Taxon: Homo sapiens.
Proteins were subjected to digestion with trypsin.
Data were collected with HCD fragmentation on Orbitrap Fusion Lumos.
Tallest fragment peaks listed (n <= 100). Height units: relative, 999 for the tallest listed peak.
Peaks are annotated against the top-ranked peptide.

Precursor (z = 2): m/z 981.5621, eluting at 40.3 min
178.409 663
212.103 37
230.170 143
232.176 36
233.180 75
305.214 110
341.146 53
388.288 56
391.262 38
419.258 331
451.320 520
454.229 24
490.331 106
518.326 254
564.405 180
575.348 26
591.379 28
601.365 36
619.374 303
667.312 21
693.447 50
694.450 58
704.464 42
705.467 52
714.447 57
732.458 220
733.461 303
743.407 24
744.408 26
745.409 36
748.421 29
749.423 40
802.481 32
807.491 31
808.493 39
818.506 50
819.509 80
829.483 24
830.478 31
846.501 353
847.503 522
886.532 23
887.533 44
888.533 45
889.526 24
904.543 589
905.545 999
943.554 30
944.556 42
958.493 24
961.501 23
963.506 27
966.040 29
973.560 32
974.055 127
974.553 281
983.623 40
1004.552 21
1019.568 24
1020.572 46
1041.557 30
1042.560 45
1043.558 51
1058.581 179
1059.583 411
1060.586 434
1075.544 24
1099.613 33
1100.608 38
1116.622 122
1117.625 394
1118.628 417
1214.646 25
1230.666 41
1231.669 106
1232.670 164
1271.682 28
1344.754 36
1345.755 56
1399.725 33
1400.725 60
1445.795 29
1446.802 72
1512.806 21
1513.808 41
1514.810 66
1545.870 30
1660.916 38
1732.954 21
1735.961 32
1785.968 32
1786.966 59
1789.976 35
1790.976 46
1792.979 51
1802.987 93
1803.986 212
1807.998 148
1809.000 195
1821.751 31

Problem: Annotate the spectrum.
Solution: 305.214: tag ion, 341.146: int(PNE), 391.262: a1, 419.258: b1, 451.320: y1, 454.229: int(PNEI), 490.331: a2, 518.326: b2, 564.405: y2, 591.379: a3, 601.365: b3-H2O, 619.374: b3, 693.447: y3, 704.464: a4, 714.447: b4-H2O, 732.458: b4, 807.491: y4, 818.506: a5, 846.501: b5, 886.532: y5-H2O, 904.543: y5, 943.554: b6, 1019.568: y6, 1041.557: b7-NH3, 1058.581: b7, 1116.622: y7, 1230.666: y8

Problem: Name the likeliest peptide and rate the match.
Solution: [TMTpro]-NVTLNPDPNEIK[TMTpro] [0.99]

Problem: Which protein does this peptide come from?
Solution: Isopentenyl-diphosphate Delta-isomerase 1 (IDI1, Q13907), residues 158 to 169.

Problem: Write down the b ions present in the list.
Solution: b1, b2, b3, b4, b5, b6 and b7.

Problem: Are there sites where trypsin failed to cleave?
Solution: The peptide contains none.

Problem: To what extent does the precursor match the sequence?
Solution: The calculated m/z comes out at 981.5612, for an error of +0.9 ppm.